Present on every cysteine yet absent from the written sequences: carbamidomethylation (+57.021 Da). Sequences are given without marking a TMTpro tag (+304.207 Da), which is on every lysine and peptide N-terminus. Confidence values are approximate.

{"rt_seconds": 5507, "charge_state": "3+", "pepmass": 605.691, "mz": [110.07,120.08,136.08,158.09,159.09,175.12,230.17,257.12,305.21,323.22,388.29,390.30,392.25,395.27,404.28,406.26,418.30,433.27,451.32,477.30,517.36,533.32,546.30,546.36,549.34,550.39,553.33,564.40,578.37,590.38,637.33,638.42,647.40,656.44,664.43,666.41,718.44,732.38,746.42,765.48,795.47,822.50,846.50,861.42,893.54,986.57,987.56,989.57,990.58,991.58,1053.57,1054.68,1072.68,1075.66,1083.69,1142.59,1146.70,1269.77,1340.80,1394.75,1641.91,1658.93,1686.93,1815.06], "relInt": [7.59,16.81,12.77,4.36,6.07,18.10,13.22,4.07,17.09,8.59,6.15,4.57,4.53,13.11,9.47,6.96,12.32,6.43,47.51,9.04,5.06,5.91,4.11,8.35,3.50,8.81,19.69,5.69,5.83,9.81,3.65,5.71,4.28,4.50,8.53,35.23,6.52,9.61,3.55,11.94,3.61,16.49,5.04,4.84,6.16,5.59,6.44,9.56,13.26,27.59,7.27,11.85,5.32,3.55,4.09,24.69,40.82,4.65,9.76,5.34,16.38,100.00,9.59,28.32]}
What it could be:
1. VLRPALEWAVSNR	highly likely, 90%
Elemental formula: C76[13C]7H136N22[15N]2O21
Theoretical neutral mass: 1814.0487 Da
Cleavages seen: 8 of 12
Protein: E3 ubiquitin-protein ligase RMND5A (Rmnd5a, Q80YQ8)
Precursor neutral mass: 1814.051 Da
Order not shown by the fragments: P4-L6, V10-N12
Marked peaks: 158.09 is y1-17, 159.09 is imm. W, 175.12 is y1, 305.21 is whole tag, 404.28 is b1, 517.36 is b2, 546.30 is y5, 656.44 is b3-17, 732.38 is y6, 861.42 is y7, 1083.69 is b7, 1142.59 is y10, 1269.77 is b8, 1340.80 is b9, 1394.75 is y12-17, 1815.06 is precursor

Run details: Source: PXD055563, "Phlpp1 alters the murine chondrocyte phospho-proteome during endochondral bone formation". Organism(s): Mus musculus. Recorded for this sample: material: chondrocytes; extract: total protein (unenriched); fraction: 08. The digesting enzyme was trypsin. Tandem mass spectra were obtained on Orbitrap Fusion Lumos.